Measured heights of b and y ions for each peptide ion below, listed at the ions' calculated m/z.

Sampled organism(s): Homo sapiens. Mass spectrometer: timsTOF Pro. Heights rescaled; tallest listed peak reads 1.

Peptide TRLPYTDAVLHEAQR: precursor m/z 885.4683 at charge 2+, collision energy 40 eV
1. 371.240 <0.18> b3
2. 374.215 <0.74> y3
3. 503.257 <1.00> y4
4. 631.356 <0.34> b5
5. 640.316 <0.72> y5
6. 753.400 <0.90> y6
7. 847.431 <0.82> b7
8. 923.506 <0.59> y8
9. 1139.580 <0.34> y10
10. 1396.722 <0.56> b12

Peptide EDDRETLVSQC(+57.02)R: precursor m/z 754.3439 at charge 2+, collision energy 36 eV
1. 335.150 <0.42> y2
2. 516.205 <0.66> b4
3. 550.240 <0.88> y4
4. 649.309 <1.00> y5
5. 859.379 <0.66> b7
6. 863.440 <0.52> y7
7. 958.448 <0.34> b8
8. 992.483 <0.15> y8
9. 1173.538 <0.18> b10

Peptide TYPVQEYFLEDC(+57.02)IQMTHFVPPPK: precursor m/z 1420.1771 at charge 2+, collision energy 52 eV
1. 244.166 <0.48> y2
2. 341.218 <0.78> y3
3. 362.171 <0.35> b3
4. 438.271 <1.00> y4
5. 537.340 <0.28> y5
6. 589.298 <0.30> b5
7. 684.408 <0.52> y6
8. 718.341 <0.28> b6
9. 821.467 <0.12> y7
10. 881.404 <0.33> b7
11. 1053.555 <0.43> y9
12. 1181.614 <0.34> y10
13. 1270.599 <0.47> b10
14. 1658.741 <0.12> b13

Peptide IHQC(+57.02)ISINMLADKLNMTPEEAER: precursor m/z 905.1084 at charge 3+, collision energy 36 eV
1. 251.150 <0.62> b2
2. 365.672 <0.38> y6^2+
3. 379.209 <0.24> b3
4. 416.196 <0.33> y7^2+
5. 483.745 <1.00> b8^2+
6. 504.241 <0.21> y4
7. 539.240 <0.10> b4
8. 549.265 <0.46> b9^2+
9. 595.280 <0.23> y10^2+
10. 633.284 <0.64> y5
11. 652.324 <0.74> b5
12. 659.327 <0.44> y11^2+
13. 698.839 <0.24> b12^2+
14. 716.840 <0.32> y12^2+
15. 730.337 <0.56> y6
16. 739.356 <0.39> b6
17. 819.429 <0.25> b14^2+
18. 831.384 <0.44> y7
19. 852.440 <0.27> b7
20. 876.450 <0.44> b15^2+
21. 931.443 <0.10> y16^2+
22. 941.970 <0.24> b16^2+
23. 966.483 <0.12> b8
24. 992.494 <0.30> b17^2+
25. 1031.501 <0.49> y18^2+
26. 1076.468 <0.30> y9
27. 1170.063 <0.66> b20^2+
28. 1205.582 <0.12> b21^2+
29. 1232.087 <0.46> y21^2+
30. 1503.711 <0.32> y13
31. 1524.766 <0.12> b13

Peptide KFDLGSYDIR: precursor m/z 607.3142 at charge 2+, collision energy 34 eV
1. 288.203 <0.80> y2
2. 391.198 <0.17> b3
3. 566.293 <0.20> y4
4. 648.335 <0.28> b6
5. 653.325 <0.09> y5
6. 710.347 <1.00> y6
7. 823.431 <0.38> y7
8. 926.425 <0.37> b8
9. 938.458 <0.20> y8
10. 1085.526 <0.42> y9

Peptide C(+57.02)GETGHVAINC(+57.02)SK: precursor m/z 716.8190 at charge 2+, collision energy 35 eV
1. 234.145 <0.78> y2
2. 347.102 <0.57> b3
3. 394.175 <0.54> y3
4. 448.150 <0.51> b4
5. 505.171 <0.48> b5
6. 508.218 <0.80> y4
7. 621.302 <0.09> y5
8. 642.230 <0.09> b6
9. 692.340 <0.30> y6
10. 741.298 <0.59> b7
11. 791.408 <0.09> y7
12. 812.336 <1.00> b8
13. 925.420 <0.20> b9
14. 928.467 <0.39> y8
15. 985.488 <0.22> y9
16. 1039.463 <0.20> b10
17. 1086.536 <0.09> y10
18. 1199.493 <0.09> b11
19. 1215.579 <0.22> y11

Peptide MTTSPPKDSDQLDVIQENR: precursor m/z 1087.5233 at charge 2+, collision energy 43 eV
1. 233.095 <0.53> b2
2. 289.162 <1.00> y2
3. 418.204 <0.22> y3
4. 518.228 <0.22> b5
5. 758.416 <0.41> y6
6. 858.403 <0.75> b8
7. 873.442 <0.24> y7
8. 1114.585 <0.22> y9
9. 1301.604 <0.39> b12